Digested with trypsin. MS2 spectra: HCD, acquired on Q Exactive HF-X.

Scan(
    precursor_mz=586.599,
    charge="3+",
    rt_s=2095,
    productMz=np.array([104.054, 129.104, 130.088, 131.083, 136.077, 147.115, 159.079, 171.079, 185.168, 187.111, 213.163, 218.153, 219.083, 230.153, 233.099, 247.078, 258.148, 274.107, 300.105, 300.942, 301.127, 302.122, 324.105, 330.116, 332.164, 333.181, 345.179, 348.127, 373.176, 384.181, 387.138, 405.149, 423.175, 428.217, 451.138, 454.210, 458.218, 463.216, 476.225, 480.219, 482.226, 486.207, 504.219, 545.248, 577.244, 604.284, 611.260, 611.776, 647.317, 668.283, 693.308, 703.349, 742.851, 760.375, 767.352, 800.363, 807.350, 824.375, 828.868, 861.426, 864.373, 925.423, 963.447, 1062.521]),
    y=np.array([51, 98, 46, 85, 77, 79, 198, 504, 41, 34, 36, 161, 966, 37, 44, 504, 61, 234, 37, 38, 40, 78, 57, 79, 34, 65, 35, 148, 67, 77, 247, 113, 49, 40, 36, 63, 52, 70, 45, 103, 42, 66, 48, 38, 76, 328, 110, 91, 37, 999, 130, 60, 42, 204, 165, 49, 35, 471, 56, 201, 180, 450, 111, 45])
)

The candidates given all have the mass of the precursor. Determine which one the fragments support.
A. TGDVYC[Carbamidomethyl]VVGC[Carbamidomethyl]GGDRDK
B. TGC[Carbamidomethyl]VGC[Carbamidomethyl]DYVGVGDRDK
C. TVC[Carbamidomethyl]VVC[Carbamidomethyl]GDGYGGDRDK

A = TGDVYC[Carbamidomethyl]VVGC[Carbamidomethyl]GGDRDK. Per candidate, the matched b and y ions number 13 for A, 5 for B and 3 for C.

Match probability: 99%
Peak assignments:
  147.115 y1
  647.317 y6
  807.350 y7
  864.373 y8
  963.447 y9
  482.226 y9++
  1062.521 y10
  611.776 y11++
  693.308 y12++
  742.851 y13++
  800.363 y14++
  828.868 y15++
  159.079 b2
  274.107 b3
  373.176 b4
  129.104 y1-H2O
  130.088 y1-NH3
  131.083 a2
  345.179 a4
  136.077 imm(Y)
Apparently also in the isolation window: DMTGVGMM[Oxidation]DAK [z=2] - y2 218.153, b2 247.078, y3 333.181, b3 348.127, b4 405.149, y4 480.219, b5 504.219, y5 611.260, y6 668.283, y7 767.352, y8 824.375, y9 925.423